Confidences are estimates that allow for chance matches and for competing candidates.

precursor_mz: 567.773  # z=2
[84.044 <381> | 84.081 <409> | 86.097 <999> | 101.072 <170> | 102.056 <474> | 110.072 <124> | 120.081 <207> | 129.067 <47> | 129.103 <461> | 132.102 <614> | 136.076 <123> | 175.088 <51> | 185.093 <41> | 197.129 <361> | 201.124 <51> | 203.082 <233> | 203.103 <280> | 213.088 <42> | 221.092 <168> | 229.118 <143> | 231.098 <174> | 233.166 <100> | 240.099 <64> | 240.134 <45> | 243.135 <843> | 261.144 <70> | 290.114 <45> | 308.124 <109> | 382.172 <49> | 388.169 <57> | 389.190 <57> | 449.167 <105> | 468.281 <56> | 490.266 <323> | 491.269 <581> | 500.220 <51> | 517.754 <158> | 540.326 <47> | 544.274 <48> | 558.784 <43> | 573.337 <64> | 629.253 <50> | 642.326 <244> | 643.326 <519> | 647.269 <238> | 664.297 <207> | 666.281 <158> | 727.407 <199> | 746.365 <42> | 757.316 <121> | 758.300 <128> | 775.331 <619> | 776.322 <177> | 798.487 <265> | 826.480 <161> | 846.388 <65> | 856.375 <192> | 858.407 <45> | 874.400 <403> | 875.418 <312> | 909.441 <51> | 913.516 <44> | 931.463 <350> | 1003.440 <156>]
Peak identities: 132.102 = y1+ +I, 261.144 = y2+ +E, 746.365 = y6+, 389.190 = b3+ +KEM, 647.269 = b5+ +EE, 775.331 = b6+ +Q, 388.169 = b6++, 874.400 = b7+ +V, 1003.440 = b8+ +E, 243.135 = y2-H2O+, 240.134 = b2-H2O+, 500.220 = b4-H2O+, 629.253 = b5-H2O+, 757.316 = b6-H2O+, 758.300 = b6-NH3+, 856.375 = b7-H2O+, 84.044 = imm E-H2O, 84.081 = imm K-NH3, 86.097 = imm L/I, 101.072 = imm Q, 102.056 = imm E
Peptide candidates:
#1 KEMEEQVEI [almost certain]
Modifications: none | Share of listed intensity explained: 46% | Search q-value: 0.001 | Source protein: Ecotropic viral integration site 5 protein homolog (EVI5, O60447) | Residues: 421-429 | Species: Homo sapiens | Measured neutral mass: 1133.531 Da | Residues the ladder does not order: K1-M3

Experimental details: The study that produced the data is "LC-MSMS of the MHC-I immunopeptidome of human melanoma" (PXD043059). The sample was sourced from Homo sapiens. Sample details: extract: MHC class I immunoprecipitated peptides. Undigested sample; no protease applied. Spectrometer: orbitrap.